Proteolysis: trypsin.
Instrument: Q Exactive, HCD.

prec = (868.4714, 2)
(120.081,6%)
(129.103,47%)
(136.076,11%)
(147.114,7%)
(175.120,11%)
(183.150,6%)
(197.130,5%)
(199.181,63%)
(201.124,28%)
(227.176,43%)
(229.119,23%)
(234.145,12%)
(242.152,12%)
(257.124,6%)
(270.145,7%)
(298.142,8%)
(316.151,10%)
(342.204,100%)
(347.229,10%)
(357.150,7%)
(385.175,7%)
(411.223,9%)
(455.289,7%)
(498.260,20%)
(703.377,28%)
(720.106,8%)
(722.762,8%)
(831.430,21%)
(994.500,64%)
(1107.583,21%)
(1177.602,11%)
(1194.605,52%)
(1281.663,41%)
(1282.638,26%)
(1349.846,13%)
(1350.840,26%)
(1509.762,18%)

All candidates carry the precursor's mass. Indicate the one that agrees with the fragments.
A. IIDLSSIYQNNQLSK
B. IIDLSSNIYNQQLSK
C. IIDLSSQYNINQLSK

Candidate A. Matching the b and y ions to the spectrum gives 13 for A, 10 for B and 10 for C.

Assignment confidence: 0.99
Assignments: 129.103 y1-H2O; 136.076 imm Y; 147.114 y1; 199.181 a2; 201.124 int(LS); 227.176 b2; 229.119 int(ID); 234.145 y2; 242.152 int(QL); 298.142 int(DLS-H2O); 316.151 int(DLS); 342.204 b3; 347.229 y3; 455.289 b4; 703.377 y6; 831.430 y7; 994.500 y8; 1107.583 y9; 1177.602 y10-NH3; 1194.605 y10; 1281.663 y11; 1509.762 y13